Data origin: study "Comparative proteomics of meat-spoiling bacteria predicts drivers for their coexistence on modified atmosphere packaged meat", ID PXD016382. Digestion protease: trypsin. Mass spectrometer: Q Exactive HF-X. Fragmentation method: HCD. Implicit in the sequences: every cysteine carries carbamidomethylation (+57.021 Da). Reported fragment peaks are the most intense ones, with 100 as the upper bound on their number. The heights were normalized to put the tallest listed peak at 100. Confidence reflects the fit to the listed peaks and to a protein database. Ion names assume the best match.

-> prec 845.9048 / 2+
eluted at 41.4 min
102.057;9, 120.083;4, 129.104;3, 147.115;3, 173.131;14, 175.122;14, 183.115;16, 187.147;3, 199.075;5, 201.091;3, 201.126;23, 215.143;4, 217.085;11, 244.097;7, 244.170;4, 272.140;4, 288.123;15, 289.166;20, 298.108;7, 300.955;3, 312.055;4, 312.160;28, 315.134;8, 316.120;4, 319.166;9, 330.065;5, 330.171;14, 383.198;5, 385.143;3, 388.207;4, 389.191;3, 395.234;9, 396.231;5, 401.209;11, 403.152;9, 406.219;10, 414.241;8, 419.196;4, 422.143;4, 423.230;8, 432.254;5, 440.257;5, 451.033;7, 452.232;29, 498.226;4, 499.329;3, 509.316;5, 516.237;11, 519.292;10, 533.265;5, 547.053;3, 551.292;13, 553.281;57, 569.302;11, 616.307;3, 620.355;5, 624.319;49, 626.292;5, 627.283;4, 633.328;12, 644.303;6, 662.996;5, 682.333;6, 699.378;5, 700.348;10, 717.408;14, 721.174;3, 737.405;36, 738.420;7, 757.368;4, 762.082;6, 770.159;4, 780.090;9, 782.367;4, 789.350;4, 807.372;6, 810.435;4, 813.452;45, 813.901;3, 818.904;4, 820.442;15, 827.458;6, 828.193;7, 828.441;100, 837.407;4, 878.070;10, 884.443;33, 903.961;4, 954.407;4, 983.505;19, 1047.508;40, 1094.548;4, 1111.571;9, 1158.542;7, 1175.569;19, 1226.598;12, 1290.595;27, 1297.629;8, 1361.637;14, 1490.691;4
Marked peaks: 175.122 -> y1 +R, 289.166 -> y2 +N, 452.232 -> y3 +Y, 553.281 -> y4 +T, 624.319 -> y5 +A, 737.405 -> y6 +L, 884.443 -> y7 +M(ox), 1047.508 -> y8 +Y, 1175.569 -> y9 +Q, 1290.595 -> y10 +D, 1361.637 -> y11 +A, 1490.691 -> y12 +E, 201.126 -> b2 +LS, 330.171 -> b3 +E, 401.209 -> b4 +A, 516.237 -> b5 +D, 644.303 -> b6 +Q, 954.407 -> b8 +YM(ox), 272.140 -> y2-NH3, 820.442 -> y7-CH4SO, 983.505 -> y8-CH4SO, 1111.571 -> y9-CH4SO, 1158.542 -> y9-NH3, 1226.598 -> y10-CH4SO, 1297.629 -> y11-CH4SO, 183.115 -> b2-H2O, 312.160 -> b3-H2O, 383.198 -> b4-H2O, 498.226 -> b5-H2O, 626.292 -> b6-H2O, 173.131 -> a2, 813.901 -> precursor-CH4SO^2+, 199.075 -> int SE-H2O, 201.091 -> int EA, 217.085 -> int SE, 244.097 -> int DQ, 288.123 -> int SEA, 298.108 -> int EAD-H2O, 315.134 -> int ADQ, 316.120 -> int EAD, 403.152 -> int SEAD, 102.057 -> imm(E)
Leading candidate: LSEADQYM(ox)LATYNR (0.99)
Modifications: oxidation on M8
Formula: C72H111N19O26S
Monoisotopic mass: 1689.7668 Da
Error: +16.7 ppm
Matched intensity: 58%
Bonds covered: 12 of 13
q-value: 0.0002